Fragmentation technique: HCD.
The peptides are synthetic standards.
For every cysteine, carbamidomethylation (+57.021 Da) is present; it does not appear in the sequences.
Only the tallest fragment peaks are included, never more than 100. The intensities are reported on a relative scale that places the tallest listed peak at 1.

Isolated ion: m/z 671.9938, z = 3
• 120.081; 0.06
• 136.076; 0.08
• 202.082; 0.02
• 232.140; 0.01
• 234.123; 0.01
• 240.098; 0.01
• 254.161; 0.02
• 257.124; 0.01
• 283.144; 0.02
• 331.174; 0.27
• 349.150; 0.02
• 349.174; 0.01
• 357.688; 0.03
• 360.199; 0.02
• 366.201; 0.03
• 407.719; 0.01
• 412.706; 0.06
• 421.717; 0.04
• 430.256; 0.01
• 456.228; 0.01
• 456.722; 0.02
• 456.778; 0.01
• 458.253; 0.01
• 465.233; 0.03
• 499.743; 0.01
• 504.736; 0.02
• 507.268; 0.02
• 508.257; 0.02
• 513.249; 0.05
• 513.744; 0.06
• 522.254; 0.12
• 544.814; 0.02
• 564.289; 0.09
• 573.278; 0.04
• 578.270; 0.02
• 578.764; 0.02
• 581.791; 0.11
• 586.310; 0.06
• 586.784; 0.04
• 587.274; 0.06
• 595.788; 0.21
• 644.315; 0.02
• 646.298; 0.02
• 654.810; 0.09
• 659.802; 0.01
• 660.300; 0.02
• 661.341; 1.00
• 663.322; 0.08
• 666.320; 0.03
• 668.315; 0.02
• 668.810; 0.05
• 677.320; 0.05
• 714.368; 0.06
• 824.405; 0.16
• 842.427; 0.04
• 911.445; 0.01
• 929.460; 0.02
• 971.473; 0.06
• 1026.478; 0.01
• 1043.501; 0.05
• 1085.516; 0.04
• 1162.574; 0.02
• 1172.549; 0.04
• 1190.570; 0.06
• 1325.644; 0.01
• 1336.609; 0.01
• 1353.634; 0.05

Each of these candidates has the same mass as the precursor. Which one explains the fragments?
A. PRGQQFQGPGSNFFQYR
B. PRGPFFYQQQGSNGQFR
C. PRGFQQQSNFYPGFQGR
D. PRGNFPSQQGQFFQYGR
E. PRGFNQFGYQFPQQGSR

Option C. Ion matches (b and y): 7 for A, 2 for B, 27 for C, 2 for D and 2 for E.

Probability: 99%
Explained peaks:
| m/z | ion |
|---|---|
| 120.08 | F immonium |
| 136.08 | Y immonium |
| 202.08 | int(SN) |
| 232.14 | y2 |
| 254.16 | b2 |
| 257.12 | int(QQ) |
| 331.17 | y6 2+ |
| 349.15 | int(SNF) |
| 349.17 | b6-NH3 2+ |
| 357.69 | b6 2+ |
| 360.20 | y3 |
| 412.71 | y7 2+ |
| 421.72 | b7 2+ |
| 430.26 | a4 |
| 456.23 | b8-H2O 2+ |
| 456.72 | b8-NH3 2+ |
| 458.25 | b4 |
| 465.23 | b8 2+ |
| 507.27 | y4 |
| 513.25 | b9-H2O 2+ |
| 513.74 | b9-NH3 2+ |
| 522.25 | b9 2+ |
| 564.29 | y5 |
| 578.27 | y10-NH3 2+ |
| 586.31 | b5 |
| 586.78 | y10 2+ |
| 587.27 | b10-NH3 2+ |
| 595.79 | b10 2+ |
| 644.32 | y6-NH3 |
| 661.34 | y6 |
| 666.32 | p-NH3 3+ |
| 668.32 | b11-H2O 2+ |
| 668.81 | b11-NH3 2+ |
| 677.32 | b11 2+ |
| 714.37 | b6 |
| 824.41 | y7 |
| 842.43 | b7 |
| 911.45 | b8-H2O |
| 929.46 | b8 |
| 971.47 | y8 |
| 1026.48 | b9-NH3 |
| 1043.50 | b9 |
| 1085.52 | y9 |
| 1162.57 | a10 |
| 1172.55 | y10 |
| 1190.57 | b10 |
| 1325.64 | a11 |
| 1336.61 | b11-NH3 |
| 1353.63 | b11 |